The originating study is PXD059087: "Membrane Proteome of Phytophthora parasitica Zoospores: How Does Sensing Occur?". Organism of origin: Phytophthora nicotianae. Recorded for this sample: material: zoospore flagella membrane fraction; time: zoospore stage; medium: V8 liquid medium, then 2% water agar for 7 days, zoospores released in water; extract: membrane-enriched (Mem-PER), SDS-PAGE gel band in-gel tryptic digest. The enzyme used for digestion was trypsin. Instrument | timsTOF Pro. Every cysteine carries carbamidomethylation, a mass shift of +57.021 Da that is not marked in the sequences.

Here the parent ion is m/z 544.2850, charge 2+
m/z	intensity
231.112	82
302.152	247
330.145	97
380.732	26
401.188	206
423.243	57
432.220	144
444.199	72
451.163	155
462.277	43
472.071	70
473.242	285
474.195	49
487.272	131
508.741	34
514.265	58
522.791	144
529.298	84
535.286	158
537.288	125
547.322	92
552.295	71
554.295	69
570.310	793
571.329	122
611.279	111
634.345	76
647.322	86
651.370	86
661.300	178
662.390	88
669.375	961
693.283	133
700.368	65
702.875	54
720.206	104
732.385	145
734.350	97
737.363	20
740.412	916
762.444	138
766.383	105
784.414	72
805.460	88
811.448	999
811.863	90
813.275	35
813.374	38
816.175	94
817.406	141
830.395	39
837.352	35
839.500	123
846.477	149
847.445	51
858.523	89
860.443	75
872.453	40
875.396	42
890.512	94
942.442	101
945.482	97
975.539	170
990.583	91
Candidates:
1. EFAAVFTFR (secure)
Calculated monoisotopic mass: 1086.5498 Da
Error: +5.2 ppm
Intensity explained: 48%
Backbone bonds with an ion: 6 of 8
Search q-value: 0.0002
Precursor neutral mass: 1086.555 Da
Stretches of unproven order: E1-F2, F8-R9
Ion assignments:
ion	m/z
y3 +TFR	423.243
y4 +F	570.310
y5 +V	669.375
y6 +A	740.412
y7 +A	811.448
b7	766.383
y4-H2O	552.295
y5-H2O	651.370
b3-H2O	330.145
b4-H2O	401.188
b6-H2O	647.322
precursor-H2O^2+	535.286